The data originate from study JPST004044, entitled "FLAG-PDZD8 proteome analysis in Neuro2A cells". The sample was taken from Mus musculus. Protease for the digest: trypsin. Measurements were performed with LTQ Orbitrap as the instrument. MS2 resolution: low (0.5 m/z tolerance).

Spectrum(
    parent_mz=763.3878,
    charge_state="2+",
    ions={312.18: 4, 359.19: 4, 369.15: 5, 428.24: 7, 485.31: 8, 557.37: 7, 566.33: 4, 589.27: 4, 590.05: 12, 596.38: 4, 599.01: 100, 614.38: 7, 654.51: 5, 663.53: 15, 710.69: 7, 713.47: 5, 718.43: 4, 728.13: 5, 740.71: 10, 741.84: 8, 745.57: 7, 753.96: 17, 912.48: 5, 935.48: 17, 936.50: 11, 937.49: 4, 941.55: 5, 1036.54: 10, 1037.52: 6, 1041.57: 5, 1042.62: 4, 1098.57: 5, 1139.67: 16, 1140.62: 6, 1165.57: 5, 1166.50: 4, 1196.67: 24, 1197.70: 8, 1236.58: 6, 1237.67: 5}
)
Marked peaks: 599.01: y11++, 1196.67: y11, 663.53: y12++, 590.05: y11-H2O++, 1197.70: y11 isotope, 557.37: a6, 614.38: y5, 428.24: y4, 941.55: y8, 713.47: y6, 912.48: b9, 1098.57: b10, 596.38: y5-H2O, 312.18: b3-H2O
Interpretation: LSEPGTDLVE[Carbamidomethyl]PSPK
Probability: 0.70
Lower-ranked matches: other 0.30
Neutral mass: 1524.761 Da